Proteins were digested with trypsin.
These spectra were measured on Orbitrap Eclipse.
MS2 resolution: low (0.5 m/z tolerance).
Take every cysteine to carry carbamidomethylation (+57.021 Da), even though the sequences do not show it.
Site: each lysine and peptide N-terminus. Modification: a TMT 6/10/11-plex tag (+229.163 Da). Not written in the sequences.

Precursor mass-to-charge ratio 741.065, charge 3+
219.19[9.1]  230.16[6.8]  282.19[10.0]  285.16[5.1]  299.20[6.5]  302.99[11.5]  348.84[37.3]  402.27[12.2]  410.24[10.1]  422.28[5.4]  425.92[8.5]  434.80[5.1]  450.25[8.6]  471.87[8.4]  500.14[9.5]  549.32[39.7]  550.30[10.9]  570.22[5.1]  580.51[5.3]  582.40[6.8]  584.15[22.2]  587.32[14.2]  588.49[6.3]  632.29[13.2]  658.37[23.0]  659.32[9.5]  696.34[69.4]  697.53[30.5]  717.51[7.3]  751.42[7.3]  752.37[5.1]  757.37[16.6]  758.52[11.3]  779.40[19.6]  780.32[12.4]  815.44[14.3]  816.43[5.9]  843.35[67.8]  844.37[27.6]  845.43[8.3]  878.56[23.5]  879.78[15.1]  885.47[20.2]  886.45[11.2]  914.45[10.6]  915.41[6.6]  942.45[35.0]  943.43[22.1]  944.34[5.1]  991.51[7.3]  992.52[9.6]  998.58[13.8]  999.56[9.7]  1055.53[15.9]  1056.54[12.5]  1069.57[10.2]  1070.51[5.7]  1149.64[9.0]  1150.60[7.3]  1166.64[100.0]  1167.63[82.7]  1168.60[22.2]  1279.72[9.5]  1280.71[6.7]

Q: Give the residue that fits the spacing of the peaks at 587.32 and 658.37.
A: That is a gap of 71.05, so it matches alanine (A) (residue mass 71.04).

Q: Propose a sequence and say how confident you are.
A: GDFM(+15.99)FVIPALQVAHFQR
Match probability: 99%
Other contenders: n/a

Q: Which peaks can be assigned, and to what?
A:
mz,ion
285.16,y2-H2O
348.84,b4^2
402.27,b2
450.25,y3
471.87,b6^2
500.14,y8^2
549.32,b3
550.30,b3+i
570.22,y4-NH3
584.15,y10^2
587.32,y4
588.49,y4+i
658.37,y5
659.32,y5+i
696.34,b4
697.53,b4+i
757.37,y6
815.44,a5
843.35,b5
844.37,b5+i
885.47,y7
914.45,a6
942.45,b6
943.43,b6+i
998.58,y8
999.56,y8+i
1055.53,b7
1056.54,b7+i
1069.57,y9
1070.51,y9+i
1149.64,y10-NH3
1150.60,y10-NH3+i
1166.64,y10
1167.63,y10+i
1279.72,y11
1280.71,y11+i